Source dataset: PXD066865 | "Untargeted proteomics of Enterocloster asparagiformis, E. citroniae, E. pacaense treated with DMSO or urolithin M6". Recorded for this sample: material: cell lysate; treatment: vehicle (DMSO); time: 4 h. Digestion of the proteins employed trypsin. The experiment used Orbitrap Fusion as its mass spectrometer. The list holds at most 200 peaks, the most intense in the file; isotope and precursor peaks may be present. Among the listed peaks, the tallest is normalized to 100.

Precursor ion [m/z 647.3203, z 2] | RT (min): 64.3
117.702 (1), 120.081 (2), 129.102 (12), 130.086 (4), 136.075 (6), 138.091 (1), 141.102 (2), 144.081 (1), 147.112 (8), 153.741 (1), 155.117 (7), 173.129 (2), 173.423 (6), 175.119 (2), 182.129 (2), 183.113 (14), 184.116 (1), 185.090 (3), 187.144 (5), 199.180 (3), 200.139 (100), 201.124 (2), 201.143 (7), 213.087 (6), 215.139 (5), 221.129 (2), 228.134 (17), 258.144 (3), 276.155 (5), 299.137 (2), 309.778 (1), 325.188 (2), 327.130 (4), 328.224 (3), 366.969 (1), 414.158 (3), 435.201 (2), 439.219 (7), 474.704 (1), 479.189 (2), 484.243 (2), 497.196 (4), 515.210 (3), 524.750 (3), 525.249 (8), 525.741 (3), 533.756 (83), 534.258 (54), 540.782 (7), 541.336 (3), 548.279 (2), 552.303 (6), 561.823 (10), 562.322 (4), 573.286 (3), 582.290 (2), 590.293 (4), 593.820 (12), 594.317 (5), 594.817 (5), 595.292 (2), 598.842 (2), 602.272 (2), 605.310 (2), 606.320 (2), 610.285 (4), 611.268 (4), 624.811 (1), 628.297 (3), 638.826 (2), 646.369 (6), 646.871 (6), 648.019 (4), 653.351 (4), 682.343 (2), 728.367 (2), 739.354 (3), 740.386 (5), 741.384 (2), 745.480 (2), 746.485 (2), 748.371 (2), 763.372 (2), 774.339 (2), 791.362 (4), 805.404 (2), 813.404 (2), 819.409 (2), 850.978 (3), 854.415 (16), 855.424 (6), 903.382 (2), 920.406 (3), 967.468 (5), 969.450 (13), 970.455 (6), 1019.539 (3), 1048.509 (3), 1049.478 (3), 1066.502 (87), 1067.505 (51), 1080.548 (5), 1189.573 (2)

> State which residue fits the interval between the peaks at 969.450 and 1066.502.
Observed difference: 97.052. Matching residue: proline (P). Residue mass: 97.053.

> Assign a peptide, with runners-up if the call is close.
NLPDNSTIYEK 0.99

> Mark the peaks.
* 147.112 = y1
* 276.155 = y2
* 439.219 = y3
* 552.303 = y4
* 653.351 = y5
* 740.386 = y6
* 854.415 = y7
* 969.450 = y8
* 1066.502 = y9
* 533.756 = y9²⁺
* 590.293 = y10²⁺
* 228.134 = b2
* 325.188 = b3
* 129.102 = y1-H2O
* 130.086 = y1-NH3
* 258.144 = y2-H2O
* 1049.478 = y9-NH3
* 524.750 = y9-H2O²⁺
* 525.249 = y9-NH3²⁺
* 200.139 = a2
* 185.090 = int. PD-CO
* 187.144 = int. TI-CO
* 213.087 = int. PD
* 215.139 = int. TI
* 327.130 = int. PDN
* 515.210 = int. PDNST
* 628.297 = int. PDNSTI
* 136.075 = Imm-Y
* 201.143 = a2 M+1
* 534.258 = y9²⁺ M+1
* 741.384 = y6 M+1
* 855.424 = y7 M+1
* 970.455 = y8 M+1
* 1067.505 = y9 M+1

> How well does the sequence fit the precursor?
Using the theoretical m/z of 647.3197, one obtains an error of +0.9 ppm.

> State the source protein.
DegT/DnrJ/EryC1/StrS aminotransferase family protein (CLOSTASPAR_01057, C0CVQ4, [Clostridium] asparagiforme), residues 217 to 227.

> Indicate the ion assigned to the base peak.
Assignment for m/z 200.139: a2, i.e. the first 2 residues (NL), charge 1+, minus CO.